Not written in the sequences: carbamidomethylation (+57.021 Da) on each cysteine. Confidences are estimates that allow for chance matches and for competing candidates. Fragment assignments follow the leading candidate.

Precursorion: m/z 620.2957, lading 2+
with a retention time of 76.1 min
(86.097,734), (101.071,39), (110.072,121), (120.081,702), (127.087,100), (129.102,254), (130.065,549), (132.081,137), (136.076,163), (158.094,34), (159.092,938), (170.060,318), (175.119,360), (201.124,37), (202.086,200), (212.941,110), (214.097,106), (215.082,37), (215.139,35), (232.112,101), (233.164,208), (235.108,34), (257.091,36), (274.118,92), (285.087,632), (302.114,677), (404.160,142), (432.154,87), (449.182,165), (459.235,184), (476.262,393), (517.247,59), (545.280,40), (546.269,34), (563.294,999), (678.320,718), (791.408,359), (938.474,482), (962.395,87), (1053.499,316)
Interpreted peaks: 86.10 is imm L/I | 120.08 is imm F | 158.09 is y1-NH3 | 159.09 is imm W | 175.12 is y1 | 274.12 is a2 | 302.11 is b2 | 449.18 is b3 | 459.24 is y4-NH3 | 476.26 is y4 | 545.28 is y5-H2O | 546.27 is y5-NH3 | 563.29 is y5 | 678.32 is y6 | 791.41 is y7 | 938.47 is y8 | 1053.50 is y9
Ranking:
#1 WDFIDSPGFR | confident
Mods: none
Error: +3.9 ppm
Bonds covered: 7 of 9
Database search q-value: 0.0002
From protein: Rab9 effector protein with kelch motifs (DPMN_146777, A0A9D4F6J6)
Position in protein: 75-84
Residues whose order the peaks leave open: P7-F9

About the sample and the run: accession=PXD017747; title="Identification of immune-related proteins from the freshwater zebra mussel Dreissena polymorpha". The biological source of the sample is Dreissena polymorpha. Protease for the digest: trypsin. Mass spectrometer used: Q Exactive HF.